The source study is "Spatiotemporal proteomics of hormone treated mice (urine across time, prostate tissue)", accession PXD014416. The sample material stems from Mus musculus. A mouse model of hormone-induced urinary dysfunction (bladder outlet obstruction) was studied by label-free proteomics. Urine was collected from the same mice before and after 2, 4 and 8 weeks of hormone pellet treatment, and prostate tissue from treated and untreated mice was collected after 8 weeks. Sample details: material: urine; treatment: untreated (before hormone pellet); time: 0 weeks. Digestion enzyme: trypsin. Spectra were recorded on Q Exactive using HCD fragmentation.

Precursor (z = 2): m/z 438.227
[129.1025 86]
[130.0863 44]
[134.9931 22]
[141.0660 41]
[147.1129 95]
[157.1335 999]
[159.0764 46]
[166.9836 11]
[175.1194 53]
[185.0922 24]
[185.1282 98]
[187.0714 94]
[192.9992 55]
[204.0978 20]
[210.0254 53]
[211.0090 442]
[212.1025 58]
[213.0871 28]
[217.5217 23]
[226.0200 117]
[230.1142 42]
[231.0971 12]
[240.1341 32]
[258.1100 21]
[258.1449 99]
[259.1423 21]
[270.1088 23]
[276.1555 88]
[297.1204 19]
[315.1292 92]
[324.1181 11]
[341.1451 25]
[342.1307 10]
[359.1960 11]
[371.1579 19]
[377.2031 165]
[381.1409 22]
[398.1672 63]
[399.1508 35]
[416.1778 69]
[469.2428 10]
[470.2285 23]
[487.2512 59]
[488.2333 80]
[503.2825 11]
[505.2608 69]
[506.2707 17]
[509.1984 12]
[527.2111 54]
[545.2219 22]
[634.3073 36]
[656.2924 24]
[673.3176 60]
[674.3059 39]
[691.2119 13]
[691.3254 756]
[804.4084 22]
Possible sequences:
  AIGEQTEK - 0.99
Modifications: none
Chemical formula: C36H62N10O15
Theoretical neutral mass: 874.4396 Da
Share of listed intensity explained: 71%
Backbone bonds with an ion: 7 of 7
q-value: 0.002
Protein match: Major urinary protein 3 (Mup3, P04939)
Residues: 91-98
Measured neutral mass: 874.439 Da
Order not fixed by the main ion series: none
Annotation: a2 at 157.1335; y6 at 691.3254; y3 at 377.2031; y2-H2O at 258.1449; b2 at 185.1282; y1 at 147.1129; int(GE) at 187.0714; int(GEQ) at 315.1292; y2 at 276.1555; y1-H2O at 129.1025; y4-NH3 at 488.2333; int(GEQT) at 416.1778; y4 at 505.2608; y6-H2O at 673.3176; y4-H2O at 487.2512; int(QT-H2O) at 212.1025; int(GE-CO) at 159.0764; y1-NH3 at 130.0863; int(QT) at 230.1142; y5 at 634.3073; int(TE-H2O) at 213.0871; y7 at 804.4084; int(EQ) at 258.1100; int(GEQ-H2O) at 297.1204; int(TE) at 231.0971; y3-H2O at 359.1960